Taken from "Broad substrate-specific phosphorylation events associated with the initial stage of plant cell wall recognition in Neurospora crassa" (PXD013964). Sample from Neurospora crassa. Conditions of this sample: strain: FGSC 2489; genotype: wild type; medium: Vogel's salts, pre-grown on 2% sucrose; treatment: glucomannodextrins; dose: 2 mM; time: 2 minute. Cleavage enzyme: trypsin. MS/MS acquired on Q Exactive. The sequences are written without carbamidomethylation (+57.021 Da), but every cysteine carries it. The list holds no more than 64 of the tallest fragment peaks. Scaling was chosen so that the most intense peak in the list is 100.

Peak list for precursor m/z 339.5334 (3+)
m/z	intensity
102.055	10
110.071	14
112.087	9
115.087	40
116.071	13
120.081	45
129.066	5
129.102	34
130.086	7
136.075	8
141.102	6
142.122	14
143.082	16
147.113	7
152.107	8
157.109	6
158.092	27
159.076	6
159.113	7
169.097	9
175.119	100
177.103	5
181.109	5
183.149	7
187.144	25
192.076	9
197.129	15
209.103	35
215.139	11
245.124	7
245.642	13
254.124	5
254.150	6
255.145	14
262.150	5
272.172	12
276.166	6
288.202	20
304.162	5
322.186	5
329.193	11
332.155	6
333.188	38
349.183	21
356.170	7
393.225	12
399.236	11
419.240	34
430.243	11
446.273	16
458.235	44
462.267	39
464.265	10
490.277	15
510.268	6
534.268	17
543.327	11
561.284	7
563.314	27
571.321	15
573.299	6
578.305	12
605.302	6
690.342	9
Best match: RTAELIGTR [99%]
Theoretical neutral mass: 1015.5774 Da
Intensity explained: 31%
Backbone bonds with an ion: 6 of 8
Source protein: Phosphotransferase (emp-1, V5IP98)
Location: 385-393
Neutral mass: 1015.578 Da
Fragment matches:
y1: 175.119
b4: 458.235
y3: 333.188
y1-NH3: 158.092
y4: 446.273
b5: 571.321
a5: 543.327
a4: 430.243
b3: 329.193
immonium E: 102.055
immonium R-NH3: 112.087
y1-H2O: 157.109
y2: 276.166